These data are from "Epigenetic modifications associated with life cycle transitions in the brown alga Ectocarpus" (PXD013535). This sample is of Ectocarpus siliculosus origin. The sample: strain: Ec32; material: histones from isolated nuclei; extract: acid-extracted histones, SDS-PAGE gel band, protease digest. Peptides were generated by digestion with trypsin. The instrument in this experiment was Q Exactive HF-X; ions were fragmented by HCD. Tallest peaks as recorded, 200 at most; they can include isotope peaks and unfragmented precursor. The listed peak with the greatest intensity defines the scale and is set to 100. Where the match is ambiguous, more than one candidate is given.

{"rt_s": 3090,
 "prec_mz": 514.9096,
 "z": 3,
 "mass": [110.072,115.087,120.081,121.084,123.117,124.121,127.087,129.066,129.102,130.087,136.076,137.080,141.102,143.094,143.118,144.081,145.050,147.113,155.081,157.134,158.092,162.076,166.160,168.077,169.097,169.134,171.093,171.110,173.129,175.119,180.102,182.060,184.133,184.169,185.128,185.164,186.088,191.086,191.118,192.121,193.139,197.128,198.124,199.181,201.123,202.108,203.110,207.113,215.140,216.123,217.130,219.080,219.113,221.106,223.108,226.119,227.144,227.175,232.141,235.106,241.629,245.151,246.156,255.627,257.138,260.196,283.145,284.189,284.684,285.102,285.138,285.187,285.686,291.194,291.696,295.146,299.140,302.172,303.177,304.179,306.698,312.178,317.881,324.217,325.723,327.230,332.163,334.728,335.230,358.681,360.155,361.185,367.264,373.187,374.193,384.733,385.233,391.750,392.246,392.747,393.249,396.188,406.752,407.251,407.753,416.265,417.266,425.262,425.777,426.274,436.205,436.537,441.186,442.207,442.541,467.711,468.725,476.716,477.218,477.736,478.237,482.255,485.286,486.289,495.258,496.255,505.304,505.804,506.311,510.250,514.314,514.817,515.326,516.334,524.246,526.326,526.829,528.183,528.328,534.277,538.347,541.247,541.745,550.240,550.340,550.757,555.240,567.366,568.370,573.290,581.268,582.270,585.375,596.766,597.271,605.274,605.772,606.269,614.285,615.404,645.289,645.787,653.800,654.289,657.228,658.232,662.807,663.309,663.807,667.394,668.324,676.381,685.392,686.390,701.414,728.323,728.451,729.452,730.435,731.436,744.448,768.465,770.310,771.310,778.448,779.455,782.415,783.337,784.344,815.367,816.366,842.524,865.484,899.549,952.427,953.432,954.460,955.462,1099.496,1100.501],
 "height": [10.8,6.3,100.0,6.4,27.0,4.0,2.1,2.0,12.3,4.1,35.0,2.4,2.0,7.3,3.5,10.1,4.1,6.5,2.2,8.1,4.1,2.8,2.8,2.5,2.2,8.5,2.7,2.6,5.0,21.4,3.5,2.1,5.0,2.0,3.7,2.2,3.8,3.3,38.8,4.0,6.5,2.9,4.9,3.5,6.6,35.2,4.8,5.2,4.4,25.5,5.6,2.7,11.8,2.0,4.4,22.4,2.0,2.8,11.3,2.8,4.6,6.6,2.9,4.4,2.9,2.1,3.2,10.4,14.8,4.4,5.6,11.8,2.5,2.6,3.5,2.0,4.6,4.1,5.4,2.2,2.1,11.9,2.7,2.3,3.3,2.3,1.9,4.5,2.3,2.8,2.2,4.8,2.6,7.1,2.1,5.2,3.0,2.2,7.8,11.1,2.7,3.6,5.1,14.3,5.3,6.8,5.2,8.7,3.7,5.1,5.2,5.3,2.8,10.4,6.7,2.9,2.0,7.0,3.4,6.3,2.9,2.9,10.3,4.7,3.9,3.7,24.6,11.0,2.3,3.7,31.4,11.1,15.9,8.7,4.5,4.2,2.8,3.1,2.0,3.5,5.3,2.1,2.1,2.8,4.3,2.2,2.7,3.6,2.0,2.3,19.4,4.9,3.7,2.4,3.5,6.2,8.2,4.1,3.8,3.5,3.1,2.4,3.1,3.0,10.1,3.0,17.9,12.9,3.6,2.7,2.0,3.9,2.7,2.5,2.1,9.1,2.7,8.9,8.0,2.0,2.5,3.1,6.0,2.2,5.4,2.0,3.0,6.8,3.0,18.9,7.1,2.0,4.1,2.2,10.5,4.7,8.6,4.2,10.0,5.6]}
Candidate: FAPQFHSFGYEGR
Probability correct: 0.99
Mods: none; Molecular formula: C73H95N19O19; Error: +1.2 ppm; Matched intensity: 34%; Bonds covered: 10 of 12; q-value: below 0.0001; Protein: Pyrophosphate--fructose 6-phosphate 1-phosphotransferase (Esi_0286_0022, D7FV23); Position in protein: 418-430; Taxon: Ectocarpus siliculosus; Stretches of unproven order: F1-A2, S7-F8
What each peak is:
mz,ion
110.072,immonium H
120.081,immonium F
121.084,immonium F M+1
136.076,immonium Y
137.080,immonium Y M+1
158.092,y_1-NH3
175.119,y_1
191.118,a_2
192.121,a_2 M+1
219.113,b_2
232.141,y_2
361.185,y_3
373.187,internal-PQF
374.193,internal-PQF M+1
442.207,y_11³⁺
442.541,y_11³⁺ M+1
467.711,y_8-H2O²⁺
476.716,y_8²⁺
477.218,y_8²⁺ M+1
510.250,internal-PQFH
524.246,y_4
541.247,y_9-H2O²⁺
541.745,y_9-H2O²⁺ M+1
581.268,y_5
582.270,y_5 M+1
605.274,y_10-H2O²⁺
605.772,y_10-NH3²⁺
606.269,y_10-NH3²⁺ M+1
614.285,y_10²⁺
653.800,y_11-H2O²⁺
654.289,y_11-NH3²⁺
662.807,y_11²⁺
663.309,y_11²⁺ M+1
663.807,y_11²⁺ M+2
815.367,y_7
816.366,y_7 M+1
952.427,y_8
953.432,y_8 M+1
1099.496,y_9
1100.501,y_9 M+1
Another precursor seems to contribute: M[Oxidation]HQDELM[Oxidation]ALGDDELIHR, charge 4, m/z 514.49; its peaks: b_2 285.102, y_2 312.178, y_3 425.262, b_4 528.183, y_4 538.347, b_5 657.228, y_5 667.394, b_6 770.310, y_6 782.415, y_8 954.460